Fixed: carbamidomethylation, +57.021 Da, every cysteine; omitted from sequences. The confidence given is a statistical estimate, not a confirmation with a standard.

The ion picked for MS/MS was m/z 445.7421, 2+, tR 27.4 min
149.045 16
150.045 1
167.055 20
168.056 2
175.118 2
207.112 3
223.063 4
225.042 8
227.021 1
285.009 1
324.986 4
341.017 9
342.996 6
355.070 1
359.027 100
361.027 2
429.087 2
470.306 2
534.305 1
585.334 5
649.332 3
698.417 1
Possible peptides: {"GAIDM(+15.99)IVR": 0.90}
Formula: C37H67N11O12S; Theoretical neutral mass: 889.4691 Da; Precursor error: +0.6 ppm; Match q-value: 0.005; Precursor neutral mass: 889.470 Da
Labelled peaks:
149.045 16 ?
150.045 1 ?
167.055 20 ?
168.056 2 ?
175.118 2 y1
207.112 3 ?
223.063 4 ?
225.042 8 ?
227.021 1 ?
285.009 1 ?
324.986 4 ?
341.017 9 ?
342.996 6 ?
355.070 1 ?
359.027 100 ?
361.027 2 ?
429.087 2 ?
470.306 2 y4-CH4SO
534.305 1 y4
585.334 5 y5-CH4SO
649.332 3 y5
698.417 1 y6-CH4SO

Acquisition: Digestion enzyme: trypsin. The instrument was Q Exactive, and the fragmentation method was HCD.